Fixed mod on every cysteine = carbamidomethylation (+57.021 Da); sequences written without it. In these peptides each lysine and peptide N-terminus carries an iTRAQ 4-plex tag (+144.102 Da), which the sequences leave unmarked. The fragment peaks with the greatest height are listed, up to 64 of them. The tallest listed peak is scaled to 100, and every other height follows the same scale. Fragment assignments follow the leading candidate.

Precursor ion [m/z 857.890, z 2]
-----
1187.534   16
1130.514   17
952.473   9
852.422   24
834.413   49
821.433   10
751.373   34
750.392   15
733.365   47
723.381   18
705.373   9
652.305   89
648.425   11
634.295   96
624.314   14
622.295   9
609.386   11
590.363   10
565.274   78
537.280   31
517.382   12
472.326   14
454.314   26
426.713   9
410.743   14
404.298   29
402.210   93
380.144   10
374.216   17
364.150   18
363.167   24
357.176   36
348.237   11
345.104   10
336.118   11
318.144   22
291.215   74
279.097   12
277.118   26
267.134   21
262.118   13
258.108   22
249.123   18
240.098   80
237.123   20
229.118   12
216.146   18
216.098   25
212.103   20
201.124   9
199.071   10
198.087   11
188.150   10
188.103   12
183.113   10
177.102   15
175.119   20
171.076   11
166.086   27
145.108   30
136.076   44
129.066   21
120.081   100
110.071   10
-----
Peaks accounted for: 120.08 (imm. F), 136.08 (imm. Y), 145.11 (intact tag), 166.09 (y1), 183.11 (internal VT-H2O), 188.10 (internal NT-CO), 188.15 (a1), 198.09 (internal NT-H2O), 201.12 (internal VT), 216.10 (internal NT), 216.15 (b1), 249.12 (y2-H2O), 262.12 (internal FN), 267.13 (y2), 279.10 (internal YD), 336.12 (internal YDG), 363.17 (y3-H2O), 364.15 (y3-NH3), 374.22 (a3), 380.14 (internal EYS), 402.21 (b3), 537.28 (a4), 565.27 (b4), 624.31 (a5), 634.30 (b5-H2O), 652.31 (b5), 723.38 (a6), 733.37 (b6-H2O), 751.37 (b6), 834.41 (b7-H2O), 852.42 (b7), 1130.51 (b9), 1187.53 (b10)
Top candidate: AGEYSVTYDGFNTF - very strong, 99%
PTMs: only the fixed ones
Calculated mass: 1713.7644 Da
Cleavage: one end was not made by the enzyme

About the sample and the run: organism=Mus musculus. Sample conditions: material: sperm; itraq mix: Cmtm4 knockout and wild type. The protease here was trypsin. What were the spectra measured on? Q Exactive.